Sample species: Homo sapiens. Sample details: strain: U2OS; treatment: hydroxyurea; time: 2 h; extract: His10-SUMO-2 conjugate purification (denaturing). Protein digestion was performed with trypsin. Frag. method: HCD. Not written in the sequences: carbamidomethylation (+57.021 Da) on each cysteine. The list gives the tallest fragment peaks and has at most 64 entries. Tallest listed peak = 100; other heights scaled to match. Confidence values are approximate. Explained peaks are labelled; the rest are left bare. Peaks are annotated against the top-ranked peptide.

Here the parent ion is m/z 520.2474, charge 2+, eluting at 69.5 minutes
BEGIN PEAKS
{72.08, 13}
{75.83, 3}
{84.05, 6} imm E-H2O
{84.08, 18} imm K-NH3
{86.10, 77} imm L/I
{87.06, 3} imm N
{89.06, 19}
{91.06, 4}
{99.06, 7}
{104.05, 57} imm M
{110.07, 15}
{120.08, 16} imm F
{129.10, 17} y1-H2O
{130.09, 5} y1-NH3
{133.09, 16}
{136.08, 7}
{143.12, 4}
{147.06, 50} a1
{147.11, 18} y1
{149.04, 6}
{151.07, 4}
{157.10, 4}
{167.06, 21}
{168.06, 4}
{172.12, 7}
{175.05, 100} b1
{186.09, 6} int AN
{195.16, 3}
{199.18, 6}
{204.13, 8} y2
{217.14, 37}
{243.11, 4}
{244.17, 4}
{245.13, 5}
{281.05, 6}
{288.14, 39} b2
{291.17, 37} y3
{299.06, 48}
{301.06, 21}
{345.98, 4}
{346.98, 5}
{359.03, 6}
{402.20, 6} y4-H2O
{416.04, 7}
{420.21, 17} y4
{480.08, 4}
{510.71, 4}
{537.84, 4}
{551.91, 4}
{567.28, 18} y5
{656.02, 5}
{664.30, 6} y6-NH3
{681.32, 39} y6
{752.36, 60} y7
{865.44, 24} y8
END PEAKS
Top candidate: (carb)-MLANFESGK (99%)
PTMs: carbamylation on the N-terminus
Molecular formula: C44H70N12O15S
Calculated monoisotopic mass: 1038.4804 Da
Bond coverage: 8 of 8
Protein: Probable ATP-dependent RNA helicase DDX23 (DDX23, Q9BUQ8)